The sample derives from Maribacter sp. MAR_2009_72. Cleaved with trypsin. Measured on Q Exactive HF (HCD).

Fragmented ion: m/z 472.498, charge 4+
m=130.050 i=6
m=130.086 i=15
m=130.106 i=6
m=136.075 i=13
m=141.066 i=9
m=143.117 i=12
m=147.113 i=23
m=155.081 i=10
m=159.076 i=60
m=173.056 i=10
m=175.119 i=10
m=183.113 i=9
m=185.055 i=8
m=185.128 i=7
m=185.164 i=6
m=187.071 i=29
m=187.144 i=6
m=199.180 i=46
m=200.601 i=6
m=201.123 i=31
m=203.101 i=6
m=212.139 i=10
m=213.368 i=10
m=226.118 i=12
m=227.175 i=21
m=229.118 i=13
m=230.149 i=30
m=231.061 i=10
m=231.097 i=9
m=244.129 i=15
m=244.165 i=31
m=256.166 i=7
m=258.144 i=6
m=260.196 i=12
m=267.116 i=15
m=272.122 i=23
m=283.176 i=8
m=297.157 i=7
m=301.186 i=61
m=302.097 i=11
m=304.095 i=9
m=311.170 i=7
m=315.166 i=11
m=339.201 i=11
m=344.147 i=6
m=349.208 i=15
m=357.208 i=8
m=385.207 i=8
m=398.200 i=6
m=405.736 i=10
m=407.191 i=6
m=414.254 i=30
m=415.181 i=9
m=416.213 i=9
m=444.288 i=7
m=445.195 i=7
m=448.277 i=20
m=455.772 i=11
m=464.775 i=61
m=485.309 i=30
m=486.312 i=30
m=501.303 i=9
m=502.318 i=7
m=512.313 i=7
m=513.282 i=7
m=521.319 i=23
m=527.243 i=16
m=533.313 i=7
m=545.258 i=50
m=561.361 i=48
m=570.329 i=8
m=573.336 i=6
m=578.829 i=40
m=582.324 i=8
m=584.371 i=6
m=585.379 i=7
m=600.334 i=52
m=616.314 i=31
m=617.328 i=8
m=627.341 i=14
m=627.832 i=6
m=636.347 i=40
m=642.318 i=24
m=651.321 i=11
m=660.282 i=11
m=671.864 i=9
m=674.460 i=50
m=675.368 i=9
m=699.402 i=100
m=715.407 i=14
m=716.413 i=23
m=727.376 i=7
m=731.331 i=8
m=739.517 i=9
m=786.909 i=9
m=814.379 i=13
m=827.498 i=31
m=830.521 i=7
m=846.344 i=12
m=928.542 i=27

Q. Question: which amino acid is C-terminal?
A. Lysine, i.e. K.

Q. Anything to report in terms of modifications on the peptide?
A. No modification to report.

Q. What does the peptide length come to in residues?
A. Residue count: 18.

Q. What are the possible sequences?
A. DAKTEADDLTKVEGIGPK (confident)

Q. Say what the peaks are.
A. 147.11 y1+; 244.17 y2+; 301.19 y3+; 600.33 y6+; 699.40 y7+; 827.50 y8+; 414.25 y8++; 928.54 y9+; 464.78 y9++; 521.32 y10++; 578.83 y11++; 636.35 y12++; 671.86 y13++; 786.91 y15++; 187.07 b2+; 315.17 b3+; 416.21 b4+; 545.26 b5+; 846.34 b8+; 130.09 y1-NH3+; 283.18 y3-H2O+; 582.32 y6-H2O+; 405.74 y8-NH3++; 455.77 y9-H2O++; 512.31 y10-H2O++; 627.34 y12-H2O++; 627.83 y12-NH3++; 727.38 y14-H2O++; 297.16 b3-H2O+; 398.20 b4-H2O+; 527.24 b5-H2O+; 159.08 a2+; 155.08 GP internal; 201.12 DL-CO internal; 203.10 TE-CO internal; 212.14 KT-H2O internal; 229.12 DL internal; 230.15 KT internal; 231.06 DD internal; 231.10 TE internal; 302.10 ADD internal; 344.15 DDL internal; 415.18 ADDL internal; 445.20 DDLT internal